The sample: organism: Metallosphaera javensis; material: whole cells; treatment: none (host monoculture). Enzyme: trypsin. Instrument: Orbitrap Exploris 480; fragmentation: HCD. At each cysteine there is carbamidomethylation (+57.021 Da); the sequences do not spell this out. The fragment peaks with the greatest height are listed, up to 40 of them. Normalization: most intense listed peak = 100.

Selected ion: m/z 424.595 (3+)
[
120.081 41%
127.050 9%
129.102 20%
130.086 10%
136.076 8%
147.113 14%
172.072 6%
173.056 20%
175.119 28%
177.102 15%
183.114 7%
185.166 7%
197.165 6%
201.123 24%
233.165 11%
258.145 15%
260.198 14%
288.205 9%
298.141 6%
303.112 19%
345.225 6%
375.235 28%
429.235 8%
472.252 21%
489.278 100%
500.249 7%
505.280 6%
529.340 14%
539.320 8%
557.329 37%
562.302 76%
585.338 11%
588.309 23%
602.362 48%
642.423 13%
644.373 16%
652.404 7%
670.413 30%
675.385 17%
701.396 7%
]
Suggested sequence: KIVSEILNSIR
Estimated confidence: 99%
Chemical formula: C56H102N16O17
Monoisotopic mass: 1270.7609 Da
Intensity explained: 49%
Bond coverage: 6 of 10
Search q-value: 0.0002
Neutral mass: 1270.763 Da
Peak annotations:
* 489.278 = y4+
* 602.362 = y5+
* 557.329 = b5+
* 670.413 = b6+
* 175.119 = y1+
* 375.235 = y3+
* 201.123 = int SI
* 472.252 = y4-NH3+
* 642.423 = a6+
* 585.338 = y5-NH3+
* 288.205 = y2+
* 429.235 = int IVSE
* 539.320 = b5-H2O+
* 183.114 = int SI-H2O
* 652.404 = b6-H2O+